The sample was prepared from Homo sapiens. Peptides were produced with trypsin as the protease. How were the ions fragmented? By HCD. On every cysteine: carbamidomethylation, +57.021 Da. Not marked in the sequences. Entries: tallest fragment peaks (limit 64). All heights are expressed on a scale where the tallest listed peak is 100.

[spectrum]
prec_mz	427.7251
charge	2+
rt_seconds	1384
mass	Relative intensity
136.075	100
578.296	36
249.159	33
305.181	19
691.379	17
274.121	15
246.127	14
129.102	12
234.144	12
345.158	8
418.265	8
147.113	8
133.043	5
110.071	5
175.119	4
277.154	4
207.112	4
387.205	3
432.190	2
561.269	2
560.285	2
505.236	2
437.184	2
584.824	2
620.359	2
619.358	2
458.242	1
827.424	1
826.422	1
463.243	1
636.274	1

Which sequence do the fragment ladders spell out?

The precursor sits at m/z 427.7251 with charge 2+, so the neutral mass is 853.436 Da.

Start at 19.018 (water plus a proton) and follow the y series from the C-terminus:
y1 147.113: +128.095 = K
y2 234.144: +87.031 = S
y3 305.181: +71.037 = A
y4 418.265: +113.084 = L/I
y5 578.296: +160.031 = C(+57.02)
y6 691.379: +113.083 = L/I
From the last y ion to the intact peptide (MH+): 163.06 = Y

b series, N-terminal end first, starting from the mass of a proton (1.007):
b2 277.154: +276.147 = tentatively L/I + Y, order unknown
b3 437.184: +160.030 = C(+57.02)

YLCIASK is the matched peptide, and its calculated mass is 853.437 Da. Note that the steps do not separate L from I.

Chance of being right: 99%
Assigned peaks: y1-18 (129.102) | imm. C(cam) (133.043) | imm. Y (136.075) | y1 (147.113) | y2 (234.144) | internal-LC-28 (246.127) | a2 (249.159) | internal-LC (274.121) | b2 (277.154) | y3 (305.181) | internal-CIA (345.158) | internal-LCI (387.205) | y4 (418.265) | internal-CIAS (432.190) | b3 (437.184) | internal-LCIA (458.242) | y5-18 (560.285) | y5-17 (561.269) | y5 (578.296) | y6 (691.379)